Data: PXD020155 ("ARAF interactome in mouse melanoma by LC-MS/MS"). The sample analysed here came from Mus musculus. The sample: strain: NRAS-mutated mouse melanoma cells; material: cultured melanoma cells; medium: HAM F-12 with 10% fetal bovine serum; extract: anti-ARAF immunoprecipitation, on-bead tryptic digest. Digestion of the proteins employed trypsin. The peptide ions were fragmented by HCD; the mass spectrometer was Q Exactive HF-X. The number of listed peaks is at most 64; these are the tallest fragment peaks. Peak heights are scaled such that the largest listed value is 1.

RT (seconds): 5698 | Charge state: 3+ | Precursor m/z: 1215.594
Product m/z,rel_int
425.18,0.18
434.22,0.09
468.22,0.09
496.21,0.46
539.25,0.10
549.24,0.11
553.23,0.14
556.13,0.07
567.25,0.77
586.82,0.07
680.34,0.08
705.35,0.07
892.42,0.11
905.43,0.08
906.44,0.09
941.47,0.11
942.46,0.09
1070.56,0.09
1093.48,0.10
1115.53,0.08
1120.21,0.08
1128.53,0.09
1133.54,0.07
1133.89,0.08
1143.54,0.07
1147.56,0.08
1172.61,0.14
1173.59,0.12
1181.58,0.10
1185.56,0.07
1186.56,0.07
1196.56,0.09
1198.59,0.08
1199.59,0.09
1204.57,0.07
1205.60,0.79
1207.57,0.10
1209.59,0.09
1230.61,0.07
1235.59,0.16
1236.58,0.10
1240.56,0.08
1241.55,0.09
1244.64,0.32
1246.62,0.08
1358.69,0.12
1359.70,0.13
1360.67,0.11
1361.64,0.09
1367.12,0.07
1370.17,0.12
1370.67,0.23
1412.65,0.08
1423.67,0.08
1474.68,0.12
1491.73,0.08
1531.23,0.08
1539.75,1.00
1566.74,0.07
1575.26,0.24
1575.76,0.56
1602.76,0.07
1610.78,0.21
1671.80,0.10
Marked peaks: y_22++ = 1205.60, y_25++ +TLD = 1370.17, y_28++ +PEI = 1539.75, y_29++ +A = 1575.26, y_30++ +A = 1610.78, b_4 = 425.18, b_5 +A = 496.21, b_6 +A = 567.25, b_9 +PEI = 906.44, b_12 +TLD = 1235.59, y_16-H2O++ = 892.42, y_25-NH3++ = 1361.64, y_28-NH3++ = 1531.23, y_29-NH3++ = 1566.74, b_6-H2O = 549.24, a_5 = 468.22, a_6 = 539.25, p-H2O+++ = 1209.59, y_25++ M+1 = 1370.67, y_29++ M+1 = 1575.76
Leading candidate: TADHAAPEITLDPLEIVGGEIRASENSYFCQAAR
Estimated probability: 60%
Alternative assignments: another sequence or form, 40%
Observed mass: 3643.760 Da